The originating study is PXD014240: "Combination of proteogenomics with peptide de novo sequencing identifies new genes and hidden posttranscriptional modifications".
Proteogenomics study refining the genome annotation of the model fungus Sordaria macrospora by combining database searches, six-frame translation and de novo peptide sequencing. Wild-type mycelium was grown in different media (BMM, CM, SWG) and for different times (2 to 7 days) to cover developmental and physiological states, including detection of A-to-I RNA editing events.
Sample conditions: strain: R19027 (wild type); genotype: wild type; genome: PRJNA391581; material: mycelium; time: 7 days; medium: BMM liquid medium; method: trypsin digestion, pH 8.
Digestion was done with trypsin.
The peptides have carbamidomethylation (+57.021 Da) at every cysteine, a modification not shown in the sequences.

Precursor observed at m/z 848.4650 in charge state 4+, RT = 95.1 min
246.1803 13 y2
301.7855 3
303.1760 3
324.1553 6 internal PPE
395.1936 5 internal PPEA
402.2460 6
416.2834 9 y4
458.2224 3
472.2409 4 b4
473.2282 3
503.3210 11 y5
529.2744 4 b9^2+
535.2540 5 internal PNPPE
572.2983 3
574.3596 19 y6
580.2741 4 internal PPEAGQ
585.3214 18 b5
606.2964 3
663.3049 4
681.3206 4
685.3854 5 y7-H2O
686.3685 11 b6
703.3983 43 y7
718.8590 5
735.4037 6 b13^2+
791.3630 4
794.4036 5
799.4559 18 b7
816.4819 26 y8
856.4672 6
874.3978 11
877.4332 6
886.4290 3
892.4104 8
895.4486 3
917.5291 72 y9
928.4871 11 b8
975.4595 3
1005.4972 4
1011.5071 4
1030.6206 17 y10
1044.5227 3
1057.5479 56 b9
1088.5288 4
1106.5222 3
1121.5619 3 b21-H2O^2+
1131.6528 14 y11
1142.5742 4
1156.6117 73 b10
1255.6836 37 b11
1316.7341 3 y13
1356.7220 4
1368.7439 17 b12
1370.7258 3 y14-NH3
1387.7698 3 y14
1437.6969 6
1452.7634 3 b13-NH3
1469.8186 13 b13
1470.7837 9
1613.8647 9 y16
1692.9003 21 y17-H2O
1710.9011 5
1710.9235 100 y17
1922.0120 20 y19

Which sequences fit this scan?
KDDIITIEEVVLTPNPPEAGQTLTIEASGIVK (99%)

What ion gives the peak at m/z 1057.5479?
The signal at m/z 1057.5479 corresponds to b9, namely the first 9 residues (KDDIITIEE), charge 1+.